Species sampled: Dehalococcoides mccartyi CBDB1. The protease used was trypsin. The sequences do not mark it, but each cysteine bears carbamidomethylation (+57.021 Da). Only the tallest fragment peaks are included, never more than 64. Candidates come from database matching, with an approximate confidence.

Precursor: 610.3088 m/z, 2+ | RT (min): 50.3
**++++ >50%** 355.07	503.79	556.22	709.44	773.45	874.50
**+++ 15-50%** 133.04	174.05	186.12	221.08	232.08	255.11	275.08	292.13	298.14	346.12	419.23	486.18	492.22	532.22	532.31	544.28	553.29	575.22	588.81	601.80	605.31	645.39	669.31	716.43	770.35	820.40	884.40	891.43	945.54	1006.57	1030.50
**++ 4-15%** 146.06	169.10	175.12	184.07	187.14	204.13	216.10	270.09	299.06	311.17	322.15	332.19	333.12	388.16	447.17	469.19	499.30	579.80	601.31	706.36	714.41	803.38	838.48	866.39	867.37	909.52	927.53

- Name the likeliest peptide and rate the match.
  [Carbamyl]-ACATGAIISQGK 90%

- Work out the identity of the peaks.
  133.04 [immonium C(cam)] | 186.12 [y2-H2O] | 204.13 [y2] | 275.08 [b2] | 332.19 [y3] | 333.12 [CAT internal] | 346.12 [b3] | 419.23 [y4] | 447.17 [b4] | 486.18 [b5-H2O] | 532.31 [y5] | 544.28 [y11-H2O 2+] | 553.29 [y11 2+] | 575.22 [b6] | 601.31 [precursor-H2O 2+] | 601.80 [precursor-NH3 2+] | 645.39 [y6] | 716.43 [y7] | 773.45 [y8] | 874.50 [y9] | 927.53 [y10-H2O] | 945.54 [y10]

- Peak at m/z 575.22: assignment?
  Ion: b6. m/z: 575.22. Corresponds to the first 6 residues (ACATGA), charge 1+.

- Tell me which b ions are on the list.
  b2, b3, b4 and b6.